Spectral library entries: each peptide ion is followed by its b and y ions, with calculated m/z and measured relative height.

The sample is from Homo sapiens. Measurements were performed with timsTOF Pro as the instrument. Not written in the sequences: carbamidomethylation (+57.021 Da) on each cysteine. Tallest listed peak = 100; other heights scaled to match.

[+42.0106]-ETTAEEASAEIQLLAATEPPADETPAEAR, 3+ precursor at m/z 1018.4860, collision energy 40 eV
574.235 60 b5
1061.427 98 b10
1240.611 69 y24²⁺
1305.132 100 y25²⁺

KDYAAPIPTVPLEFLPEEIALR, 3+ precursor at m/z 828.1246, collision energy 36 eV
288.203 62 y2
470.777 57 y8²⁺
549.267 40 b5
577.316 31 b11²⁺
601.367 10 y5
646.320 65 b6
698.380 47 b13²⁺
713.901 48 y12²⁺
730.409 35 y6
759.404 16 b7
763.435 43 y13²⁺
771.914 34 b14²⁺
827.462 100 y7
828.456 31 b15²⁺
940.546 44 y8
957.504 17 b9
1038.591 24 y19²⁺
1056.572 33 b10
1087.615 57 y9
1426.794 31 y12

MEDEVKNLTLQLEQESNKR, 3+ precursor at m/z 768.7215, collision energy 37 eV
376.117 67 b3
417.257 40 y3
480.229 30 b8²⁺
505.160 45 b4
566.291 88 y9²⁺
587.295 82 b10²⁺
633.331 35 y5
651.324 90 b11²⁺
729.899 49 y12²⁺
761.390 87 y6
786.921 84 y13²⁺
850.968 74 y14²⁺
890.433 37 y7
900.502 49 y15²⁺
959.450 51 b8
965.024 100 y16²⁺
1003.517 51 y8
1022.537 59 y17²⁺
1060.498 41 b9
1131.575 58 y9
1173.582 46 b10
1244.659 21 y10

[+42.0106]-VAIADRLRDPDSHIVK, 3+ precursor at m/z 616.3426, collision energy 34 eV
632.836 100 b11²⁺
668.373 95 b6
668.378 81 y11²⁺
725.892 87 y12²⁺
761.410 68 y13²⁺
795.436 54 y7
801.423 44 b14²⁺
817.952 68 y14²⁺
1264.664 46 b11
1335.749 18 y11
1634.897 37 y14

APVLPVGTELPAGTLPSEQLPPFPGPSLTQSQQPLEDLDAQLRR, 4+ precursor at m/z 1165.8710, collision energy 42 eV
478.302 70 b5
634.392 64 b7
643.400 8 y5
663.362 100 y11²⁺
758.427 32 y6
977.567 22 b10
986.538 70 y8
1074.619 21 b11
1145.656 56 b12
1303.726 35 b14
1345.698 79 y24²⁺
1416.810 36 b15
1466.270 33 y26²⁺
1574.307 40 y28²⁺

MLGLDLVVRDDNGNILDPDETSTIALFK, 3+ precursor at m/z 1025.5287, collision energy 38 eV
478.302 34 y4
530.264 30 b5
611.322 65 y11²⁺
643.348 48 b6
668.835 13 y12²⁺
699.856 58 b13²⁺
725.377 100 y13²⁺
742.417 7 b7
756.877 69 b14²⁺
813.419 51 b15²⁺
869.961 74 b16²⁺
924.473 35 y17²⁺
927.475 82 b17²⁺
976.001 61 b18²⁺
1098.036 37 b20²⁺
1124.583 27 y10
1221.636 49 y11
1273.161 57 y23²⁺
1336.663 6 y12
1391.202 7 b26²⁺
1415.727 46 y26²⁺

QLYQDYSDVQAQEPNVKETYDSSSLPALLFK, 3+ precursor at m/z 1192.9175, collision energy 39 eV
242.150 69 b2
648.299 64 b5
688.439 42 y6
811.362 44 b6
1240.548 58 b10
1340.710 100 y12
1383.695 19 y25²⁺
1642.286 8 b29²⁺

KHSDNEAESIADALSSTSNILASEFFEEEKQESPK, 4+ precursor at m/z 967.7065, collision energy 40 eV
356.156 45 b6²⁺
499.712 73 b9²⁺
591.773 89 b11²⁺
649.286 100 b12²⁺
684.805 88 b13²⁺
741.347 81 b14²⁺
784.863 82 b15²⁺
899.431 56 y15²⁺
911.385 64 b8
1012.994 69 y17²⁺
1056.510 49 y18²⁺
1107.034 87 y19²⁺
1150.550 47 y20²⁺
1194.066 55 y21²⁺
1250.608 9 y22²⁺
1368.603 8 b13

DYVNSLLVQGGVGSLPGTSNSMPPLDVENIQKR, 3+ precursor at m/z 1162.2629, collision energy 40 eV
579.241 53 b5
654.867 100 y11²⁺
692.325 70 b6
805.409 46 b7
904.477 69 b8
992.002 49 y18²⁺
1092.060 70 y20²⁺
1120.571 65 y21²⁺
1198.616 74 y23²⁺
1227.126 39 y24²⁺
1291.156 68 y25²⁺
1453.774 60 y28²⁺
1554.311 76 y30²⁺

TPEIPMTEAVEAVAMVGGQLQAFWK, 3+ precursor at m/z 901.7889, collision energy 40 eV
551.298 49 y4
679.356 93 y5
977.520 100 y8
1132.066 86 y21²⁺
1133.610 49 y10
1198.566 63 b11
1264.651 76 y11
1335.688 57 y12

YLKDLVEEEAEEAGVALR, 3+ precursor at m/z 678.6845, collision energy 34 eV
359.240 30 y3
405.250 19 b3
458.309 54 y4
495.761 68 b8²⁺
515.330 82 y5
520.277 57 b4
560.282 80 b9²⁺
586.367 100 y6
595.801 55 b10²⁺
633.361 39 b5
715.410 84 y7
724.843 7 b12²⁺
732.429 29 b6
844.452 100 y8
861.472 59 b7
915.489 32 y9
990.514 43 b8
1044.532 71 y10
1119.557 45 b9

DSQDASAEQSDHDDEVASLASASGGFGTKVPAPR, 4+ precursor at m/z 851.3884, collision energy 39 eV
517.189 82 b5
543.806 92 y11²⁺
587.322 53 y12²⁺
622.841 88 y13²⁺
666.357 98 y14²⁺
667.425 71 y6
675.258 37 b7
701.875 100 y15²⁺
758.418 97 y16²⁺
837.452 57 y18²⁺
1086.605 76 y11
1331.707 23 y14

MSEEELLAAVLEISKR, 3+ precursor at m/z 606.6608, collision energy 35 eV
503.330 84 y4
632.373 75 y5
745.457 100 y6
822.432 61 b15²⁺
844.525 25 y7
915.562 55 y8
986.599 28 y9
1099.683 58 y10

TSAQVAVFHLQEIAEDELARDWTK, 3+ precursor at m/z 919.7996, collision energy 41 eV
388.183 40 b4
434.240 78 y3
487.251 62 b5
558.288 71 b6
656.338 100 b12²⁺
712.880 97 b13²⁺
723.865 49 y12²⁺
812.920 60 b15²⁺
908.957 65 y15²⁺
941.484 43 b9
977.487 95 y16²⁺
1018.532 76 y8
1051.021 52 y17²⁺
1100.555 59 y18²⁺
1136.074 62 y19²⁺
1162.579 48 b21²⁺
1182.627 41 b11
1311.669 37 b12
1333.638 42 y11